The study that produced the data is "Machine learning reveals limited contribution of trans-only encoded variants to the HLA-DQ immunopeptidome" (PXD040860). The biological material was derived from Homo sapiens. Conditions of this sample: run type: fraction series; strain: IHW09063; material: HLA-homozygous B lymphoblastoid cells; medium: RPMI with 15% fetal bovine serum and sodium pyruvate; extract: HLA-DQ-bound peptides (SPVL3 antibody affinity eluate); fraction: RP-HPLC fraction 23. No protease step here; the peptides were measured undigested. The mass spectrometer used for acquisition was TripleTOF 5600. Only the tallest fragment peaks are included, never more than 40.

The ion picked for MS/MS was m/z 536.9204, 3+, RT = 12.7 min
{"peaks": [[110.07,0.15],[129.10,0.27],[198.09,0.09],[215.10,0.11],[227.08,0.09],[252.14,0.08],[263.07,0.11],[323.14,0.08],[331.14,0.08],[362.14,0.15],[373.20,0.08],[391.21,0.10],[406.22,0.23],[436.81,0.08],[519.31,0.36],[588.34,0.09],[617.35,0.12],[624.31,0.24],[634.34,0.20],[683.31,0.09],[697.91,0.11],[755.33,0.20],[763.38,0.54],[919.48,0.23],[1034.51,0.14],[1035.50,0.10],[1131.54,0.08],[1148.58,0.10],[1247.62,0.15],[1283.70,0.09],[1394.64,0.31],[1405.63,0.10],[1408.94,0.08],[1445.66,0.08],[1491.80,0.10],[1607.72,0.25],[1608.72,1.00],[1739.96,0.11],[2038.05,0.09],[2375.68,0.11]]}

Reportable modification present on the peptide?
Yes, the peptide is modified: oxidation on M3.

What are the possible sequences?
  VDM(ox)VNDGVEDLRCK (0.99)

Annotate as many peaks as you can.
y6	763.38
y4	519.31
y12	1394.64
y1-H2O	129.10
y11++	624.31
y8	919.48
y3	406.22
y13++	755.33
y5	634.34
y11	1247.62
b3	362.14
y9	1034.51
int. DM(ox)	263.07
b2	215.10
y10	1148.58
b7-CH4SO	683.31
y6-H2O++	373.20
y10-NH3	1131.54
b13-NH3	1445.66

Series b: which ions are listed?
b2 and b3.

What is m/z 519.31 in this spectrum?
The peak at m/z 519.31 belongs to y4, i.e. the last 4 residues (LRCK), charge 1+.

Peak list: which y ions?
y3, y4, y5, y6, y8, y9, y10, y11, y12 and y13.